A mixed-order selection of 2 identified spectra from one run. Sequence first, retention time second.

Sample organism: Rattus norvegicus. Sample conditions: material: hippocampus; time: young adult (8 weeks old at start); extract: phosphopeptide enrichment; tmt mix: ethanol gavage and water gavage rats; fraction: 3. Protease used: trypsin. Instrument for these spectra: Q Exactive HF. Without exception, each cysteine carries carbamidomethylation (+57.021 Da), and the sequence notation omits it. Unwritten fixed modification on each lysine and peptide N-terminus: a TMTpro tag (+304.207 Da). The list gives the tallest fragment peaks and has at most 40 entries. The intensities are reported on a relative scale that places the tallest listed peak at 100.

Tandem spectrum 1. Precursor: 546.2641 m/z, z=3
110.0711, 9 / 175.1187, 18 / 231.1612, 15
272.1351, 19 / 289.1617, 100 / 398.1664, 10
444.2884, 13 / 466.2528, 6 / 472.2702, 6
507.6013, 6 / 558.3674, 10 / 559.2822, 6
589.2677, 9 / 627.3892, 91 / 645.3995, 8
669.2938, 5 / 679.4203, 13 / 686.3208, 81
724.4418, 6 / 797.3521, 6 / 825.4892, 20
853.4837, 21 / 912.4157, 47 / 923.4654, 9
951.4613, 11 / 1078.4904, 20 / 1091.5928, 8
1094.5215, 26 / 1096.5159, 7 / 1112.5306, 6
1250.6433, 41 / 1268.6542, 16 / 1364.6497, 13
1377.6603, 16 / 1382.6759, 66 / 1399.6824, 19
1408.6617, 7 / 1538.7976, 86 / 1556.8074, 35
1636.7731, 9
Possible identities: {"RPS(ph)PEPGAGDNR": "99%"}
Fragment ions: 175.1187 (y1) | 231.1612 (b1++) | 272.1351 (y2-NH3) | 289.1617 (y2) | 398.1664 (int PGAGD) | 558.3674 (b2) | 589.2677 (y6) | 627.3892 (b3-H3PO4) | 669.2938 (y7-NH3) | 686.3208 (y7) | 724.4418 (b4-H3PO4) | 797.3521 (y8-H2O) | 853.4837 (b5-H3PO4) | 912.4157 (y9) | 923.4654 (a5) | 951.4613 (b5) | 1078.4904 (y11-H3PO4) | 1250.6433 (b10-H3PO4) | 1636.7731 (p)
Recorded at 24.4 min

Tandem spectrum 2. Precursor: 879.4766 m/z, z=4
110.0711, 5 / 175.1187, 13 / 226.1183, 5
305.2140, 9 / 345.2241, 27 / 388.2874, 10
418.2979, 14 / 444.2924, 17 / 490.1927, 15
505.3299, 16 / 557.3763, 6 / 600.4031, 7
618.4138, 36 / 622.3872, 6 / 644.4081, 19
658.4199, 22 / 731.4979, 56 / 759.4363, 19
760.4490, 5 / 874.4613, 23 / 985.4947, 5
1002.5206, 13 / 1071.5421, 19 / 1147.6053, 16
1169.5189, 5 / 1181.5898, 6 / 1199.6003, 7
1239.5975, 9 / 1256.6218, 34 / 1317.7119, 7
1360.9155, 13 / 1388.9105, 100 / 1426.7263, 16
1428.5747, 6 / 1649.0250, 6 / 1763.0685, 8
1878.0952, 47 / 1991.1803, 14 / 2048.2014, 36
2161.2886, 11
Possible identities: {"ISILPQKPYNDIGIGQS(ph)QDDSIVGLR": "99%"}
Fragment ions: 175.1187 (y1) | 226.1183 (int PQ) | 305.2140 (cleaved tag) | 345.2241 (y3) | 418.2979 (b1) | 444.2924 (y4) | 490.1927 (int PYND) | 505.3299 (b2) | 557.3763 (y5) | 600.4031 (b3-H2O) | 618.4138 (b3) | 644.4081 (y6) | 658.4199 (int PQK) | 731.4979 (b4) | 759.4363 (y7) | 874.4613 (y8) | 985.4947 (y9-NH3) | 1002.5206 (y9) | 1071.5421 (y10-H3PO4) | 1169.5189 (y10) | 1199.6003 (y11-H3PO4) | 1256.6218 (y12-H3PO4) | 1360.9155 (a7) | 1388.9105 (b7) | 1426.7263 (y14-H3PO4) | 1649.0250 (b9) | 1763.0685 (b10) | 1878.0952 (b11) | 1991.1803 (b12) | 2048.2014 (b13) | 2161.2886 (b14)
Recorded at 111.8 min